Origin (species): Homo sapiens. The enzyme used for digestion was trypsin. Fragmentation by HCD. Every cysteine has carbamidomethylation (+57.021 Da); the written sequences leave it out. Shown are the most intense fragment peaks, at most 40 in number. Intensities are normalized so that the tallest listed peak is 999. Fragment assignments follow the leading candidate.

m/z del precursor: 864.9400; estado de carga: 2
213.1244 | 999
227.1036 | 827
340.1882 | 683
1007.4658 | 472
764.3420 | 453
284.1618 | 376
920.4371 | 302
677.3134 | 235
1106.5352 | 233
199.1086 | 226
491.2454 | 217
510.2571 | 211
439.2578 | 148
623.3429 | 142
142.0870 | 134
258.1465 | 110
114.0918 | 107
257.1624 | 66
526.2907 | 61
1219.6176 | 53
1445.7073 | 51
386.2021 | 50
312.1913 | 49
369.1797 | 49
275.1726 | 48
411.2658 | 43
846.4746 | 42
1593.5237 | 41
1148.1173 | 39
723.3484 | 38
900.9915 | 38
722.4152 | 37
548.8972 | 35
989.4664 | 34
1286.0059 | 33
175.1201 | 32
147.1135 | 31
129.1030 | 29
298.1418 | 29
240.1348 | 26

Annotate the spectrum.
114.0918 is a1+, 129.1030 is y1-H2O+, 142.0870 is b1+, 147.1135 is y1+, 199.1086 is internal-PE-CO, 213.1244 is b2+, 227.1036 is internal-PE, 240.1348 is internal-AAP, 257.1624 is y2-H2O+, 258.1465 is y2-NH3+, 275.1726 is y2+, 284.1618 is b3+, 298.1418 is internal-APE, 340.1882 is internal-PEI, 369.1797 is internal-AAPE, 386.2021 is y3-H2O+, 439.2578 is internal-PEIV, 491.2454 is y4+, 510.2571 is b5+, 526.2907 is internal-PEIVS, 623.3429 is b6+, 677.3134 is y6+, 722.4152 is b7+, 764.3420 is y7+, 920.4371 is y9+, 989.4664 is y10-H2O+, 1007.4658 is y10+, 1106.5352 is y11+, 1219.6176 is y12+, 1445.7073 is y14+

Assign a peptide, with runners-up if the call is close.
[+42.0106]-VAAPEIVSGVSGESEQK, confident, 99%

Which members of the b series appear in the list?
b1, b2, b3, b5, b6 and b7.

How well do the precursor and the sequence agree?
The mass error is +4.4 ppm, as the calculated m/z is 864.9362.

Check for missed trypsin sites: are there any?
No.

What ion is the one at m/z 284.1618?
The ion b3+ accounts for m/z 284.1618: the first 3 residues (VAA), charge 1+.